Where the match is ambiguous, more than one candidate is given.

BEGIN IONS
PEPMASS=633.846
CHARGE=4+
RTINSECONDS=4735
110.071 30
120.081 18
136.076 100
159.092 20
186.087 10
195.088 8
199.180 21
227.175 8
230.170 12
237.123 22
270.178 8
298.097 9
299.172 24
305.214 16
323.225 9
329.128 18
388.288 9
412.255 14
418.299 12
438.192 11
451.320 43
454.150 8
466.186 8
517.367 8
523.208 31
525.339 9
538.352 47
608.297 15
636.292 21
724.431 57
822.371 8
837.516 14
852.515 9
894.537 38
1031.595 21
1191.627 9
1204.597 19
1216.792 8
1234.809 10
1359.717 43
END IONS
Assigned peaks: 136.08 Y immonium, 724.43 y3+, 538.35 y2+, 1359.72 y9+, 451.32 y1+, 894.54 y5+, 523.21 int(PAC[+57.0215]HG), 110.07 H immonium, 299.17 int(LQG), 1031.60 y6+, 199.18 a2+, 636.29 int(PAC[+57.0215]HGI), 159.09 W immonium, 329.13 int(PAC[+57.0215]), 305.21 tag ion, 837.52 y4+, 412.26 b4+, 186.09 int(QG), 298.10 int(C[+57.0215]H), 525.34 b5+, 1191.63 y7+, 466.19 int(PAC[+57.0215]H), 195.09 int(HG), 227.18 b2+
Possible peptides:
- ILQGLVEGVTYPAC[+57.0215]HGIWSK[+304.2071] - high
Formula: C110[13C]7H183N27[15N]2O31S; Neutral mass: 2531.355 Da

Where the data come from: The material is from Rattus norvegicus. Experimental condition: material: hippocampus; time: young adult (8 weeks old at start); tmt mix: ethanol gavage and water gavage rats; fraction: 15. Protease: trypsin. The data come from Q Exactive HF.